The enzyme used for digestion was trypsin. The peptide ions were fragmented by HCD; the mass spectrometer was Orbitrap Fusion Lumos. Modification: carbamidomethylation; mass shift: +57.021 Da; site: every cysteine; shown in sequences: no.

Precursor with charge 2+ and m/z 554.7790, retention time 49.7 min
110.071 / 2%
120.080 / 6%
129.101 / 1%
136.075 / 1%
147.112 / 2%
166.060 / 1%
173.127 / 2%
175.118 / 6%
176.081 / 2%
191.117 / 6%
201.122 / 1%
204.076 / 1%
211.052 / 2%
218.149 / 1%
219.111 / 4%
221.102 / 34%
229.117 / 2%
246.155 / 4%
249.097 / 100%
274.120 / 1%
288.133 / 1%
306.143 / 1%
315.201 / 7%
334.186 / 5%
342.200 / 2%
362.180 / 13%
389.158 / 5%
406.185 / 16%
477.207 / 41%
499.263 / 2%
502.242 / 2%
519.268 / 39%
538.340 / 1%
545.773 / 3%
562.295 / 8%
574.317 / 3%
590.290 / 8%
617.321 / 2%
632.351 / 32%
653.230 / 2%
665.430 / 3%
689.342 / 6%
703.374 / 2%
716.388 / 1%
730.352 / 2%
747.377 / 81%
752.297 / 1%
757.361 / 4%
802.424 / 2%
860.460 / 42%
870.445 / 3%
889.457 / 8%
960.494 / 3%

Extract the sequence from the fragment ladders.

The neutral mass calculated from the precursor m/z 554.7790 and charge 2+ is 1107.543 Da.

y ions in order from the C-terminus, measured from water plus a proton (19.018):
y1 175.118: +156.100 = R
y2 246.155: +71.037 = A
y3 406.185: +160.030 = C(+57.02)
y4 519.268: +113.083 = L/I
y5 632.351: +113.083 = L/I
y6 747.377: +115.026 = D
y7 860.460: +113.083 = L/I
Gap between the last y ion and the whole peptide (MH+): 248.09 = maybe M(+15.99) + T; order not shown

b series, reading in from the N-terminus, initial value a proton (1.007):
b2 249.097: +248.090 = maybe M(+15.99) + T; order not shown
b3 362.180: +113.083 = L/I
b4 477.207: +115.027 = D
b5 590.290: +113.083 = L/I
b6 703.374: +113.084 = L/I
The last b ion falls 387.17 short of MH+ minus water, which corresponds to an open gap

Together the steps give {248.090}LDLLCAR, with each open stretch written as its mass. L = Leu or Ile.

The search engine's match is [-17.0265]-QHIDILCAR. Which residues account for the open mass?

248.090 = [-17.0265]-QH (calculated 248.091)
The whole peptide comes to 1107.550 Da, against 1107.543 measured.

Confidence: almost certain
Peaks accounted for: 249.10: b2 | 747.38: y6 | 860.46: y7 | 477.21: b4 | 519.27: y4 | 221.10: a2 | 632.35: y5 | 406.19: y3 | 362.18: b3 | 590.29: b5 | 562.30: a5 | 175.12: y1 | 334.19: a3 | 389.16: y3-NH3 | 246.16: y2 | 545.77: parent-H2O^2 | 502.24: y4-NH3 | 499.26: y8^2 | 110.07: imm(H) | 229.12: ID internal | 730.35: y6-NH3 | 342.20: IDI internal | 703.37: b6 | 274.12: LC internal | 201.12: ID-CO internal